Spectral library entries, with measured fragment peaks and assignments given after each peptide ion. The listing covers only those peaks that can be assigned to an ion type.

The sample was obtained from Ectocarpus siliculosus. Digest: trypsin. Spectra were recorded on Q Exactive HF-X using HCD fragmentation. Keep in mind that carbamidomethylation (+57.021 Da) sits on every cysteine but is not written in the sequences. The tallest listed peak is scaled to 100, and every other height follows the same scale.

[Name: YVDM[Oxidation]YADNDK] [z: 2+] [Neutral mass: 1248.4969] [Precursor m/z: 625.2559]
129.1025 = 26% <y1-H2O>
130.0867 = 7% <y1-NH3>
136.0759 = 100% <imm. Y>
147.1130 = 23% <y1>
235.1443 = 99% <a2>
262.1400 = 4% <y2>
263.0704 = 11% <int DM[Oxidation]>
263.1393 = 17% <b2>
359.1566 = 3% <y3-NH3>
362.1375 = 3% <int VDM[Oxidation]>
376.1831 = 13% <y3>
378.1657 = 8% <b3>
426.1345 = 5% <int DM[Oxidation]Y>
491.2094 = 10% <y4>
562.2480 = 17% <y5>
593.2545 = 4% <parent-CH4SO++>
725.3100 = 19% <y6>
808.3478 = 5% <y7-CH4SO>
872.3484 = 7% <y7>
923.3734 = 28% <y8-CH4SO>
987.3732 = 29% <y8>
1086.4373 = 4% <y9>
//
Reliability: high

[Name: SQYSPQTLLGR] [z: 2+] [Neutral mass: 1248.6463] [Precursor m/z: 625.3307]
101.0715 = 13% <imm. Q>
136.0759 = 93% <imm. Y>
175.1192 = 34% <y1>
199.0716 = 14% <b2-NH3>
216.0985 = 100% <b2>
232.1408 = 10% <y2>
379.1617 = 17% <b3>
392.7380 = 15% <y7++>
784.4683 = 55% <y7>
871.5027 = 30% <y8>
1034.5634 = 41% <y9>
//
Reliability: high